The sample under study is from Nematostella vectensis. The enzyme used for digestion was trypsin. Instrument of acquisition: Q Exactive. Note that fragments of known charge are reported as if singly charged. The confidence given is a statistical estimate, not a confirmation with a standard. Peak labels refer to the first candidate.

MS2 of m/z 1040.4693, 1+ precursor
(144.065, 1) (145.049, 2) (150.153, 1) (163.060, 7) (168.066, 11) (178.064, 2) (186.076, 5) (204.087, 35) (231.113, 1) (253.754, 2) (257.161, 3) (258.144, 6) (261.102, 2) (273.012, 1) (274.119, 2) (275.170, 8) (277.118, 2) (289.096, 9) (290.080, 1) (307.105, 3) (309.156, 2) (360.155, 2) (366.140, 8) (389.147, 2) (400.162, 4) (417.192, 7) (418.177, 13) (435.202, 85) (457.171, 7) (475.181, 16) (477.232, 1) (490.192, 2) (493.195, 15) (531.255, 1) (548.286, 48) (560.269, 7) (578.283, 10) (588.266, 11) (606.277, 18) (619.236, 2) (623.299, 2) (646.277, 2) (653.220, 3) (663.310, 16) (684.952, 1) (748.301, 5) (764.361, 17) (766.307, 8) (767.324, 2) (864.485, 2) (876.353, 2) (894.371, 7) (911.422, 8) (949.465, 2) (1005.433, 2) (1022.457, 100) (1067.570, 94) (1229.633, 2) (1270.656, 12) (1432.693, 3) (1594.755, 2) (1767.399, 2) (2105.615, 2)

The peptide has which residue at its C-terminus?
Lysine, K.

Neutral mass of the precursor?
Subtract 1.00728 from the m/z and multiply the result by 1: 1039.462 Da.

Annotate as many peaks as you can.
mz,ion
275.17,y2 +QK
435.20,y3 +C(cam)
548.29,y4 +I
663.31,y5 +D
764.36,y6 +T
911.42,y7 +F
277.12,b2 +EF
493.20,b4 +TD
606.28,b5 +I
766.31,b6 +C(cam)
894.37,b7 +Q
257.16,y2-H2O
417.19,y3-H2O
531.26,y4-NH3
475.18,b4-H2O
588.27,b5-H2O
748.30,b6-H2O
876.35,b7-H2O
578.28,a5
1022.46,precursor-H2O
261.10,internal C(cam)Q-CO
289.10,internal C(cam)Q
389.15,internal DIC(cam)
477.23,internal FTDI

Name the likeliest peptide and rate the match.
- EFTDIC(cam)QK, probability 0.99

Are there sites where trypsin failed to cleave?
Missed cleavages: none.

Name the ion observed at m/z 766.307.
m/z 766.307 is b6: the first 6 residues (EFTDIC), charge 1+.

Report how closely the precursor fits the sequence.
Calculated m/z: 1040.4717; error: -2.3 ppm.

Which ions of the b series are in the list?
b2, b4, b5, b6 and b7.